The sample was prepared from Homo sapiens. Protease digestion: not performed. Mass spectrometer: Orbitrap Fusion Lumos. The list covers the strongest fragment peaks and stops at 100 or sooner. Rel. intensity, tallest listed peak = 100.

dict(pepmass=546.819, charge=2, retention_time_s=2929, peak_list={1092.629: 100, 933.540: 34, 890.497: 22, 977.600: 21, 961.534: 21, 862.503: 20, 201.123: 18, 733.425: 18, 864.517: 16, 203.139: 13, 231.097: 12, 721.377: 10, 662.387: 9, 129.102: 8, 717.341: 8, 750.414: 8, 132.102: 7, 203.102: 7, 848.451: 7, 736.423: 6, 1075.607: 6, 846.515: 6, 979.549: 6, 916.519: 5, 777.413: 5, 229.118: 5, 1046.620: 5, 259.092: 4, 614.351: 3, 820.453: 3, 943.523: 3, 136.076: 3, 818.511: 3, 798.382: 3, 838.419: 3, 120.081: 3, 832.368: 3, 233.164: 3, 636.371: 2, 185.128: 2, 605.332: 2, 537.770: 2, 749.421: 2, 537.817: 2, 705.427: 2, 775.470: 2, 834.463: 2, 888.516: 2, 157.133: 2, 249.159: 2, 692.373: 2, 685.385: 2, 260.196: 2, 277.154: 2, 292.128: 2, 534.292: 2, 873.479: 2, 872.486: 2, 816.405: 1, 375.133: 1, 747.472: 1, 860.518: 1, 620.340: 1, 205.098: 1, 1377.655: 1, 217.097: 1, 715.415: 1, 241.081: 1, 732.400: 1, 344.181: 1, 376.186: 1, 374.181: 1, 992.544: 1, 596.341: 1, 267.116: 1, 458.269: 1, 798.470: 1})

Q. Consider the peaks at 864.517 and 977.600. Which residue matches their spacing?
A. The separation is 113.083, consistent with leucine or isoleucine (L/I) at residue mass 113.084.

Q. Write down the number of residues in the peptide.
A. It has 9 residues.

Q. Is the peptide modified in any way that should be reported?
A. No modification to report.

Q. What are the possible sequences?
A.
* DLKKEYLAL (confidence 99%)

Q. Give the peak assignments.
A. y1 at 132.102; imm Y at 136.076; y2-H2O at 185.128; a2 at 201.123; y2 at 203.139; b2 at 229.118; internal KEYL at 534.292; prec-H2O^2+ at 537.817; b5-H2O at 596.341; b5 at 614.351; y6 at 736.423; a6 at 749.421; b6 at 777.413; y7-H2O at 846.515; a7 at 862.503; y7 at 864.517; b7-H2O at 872.486; b7 at 890.497; a8 at 933.540; b8-H2O at 943.523; b8 at 961.534; y8 at 977.600; prec at 1092.629
Likely also present: TEINFTQKL, charge 2, m/z 547.30; its peaks: b2 at 231.097; y2 at 260.196; b3 at 344.181; y5 at 636.371; y6 at 750.414; y8 at 992.544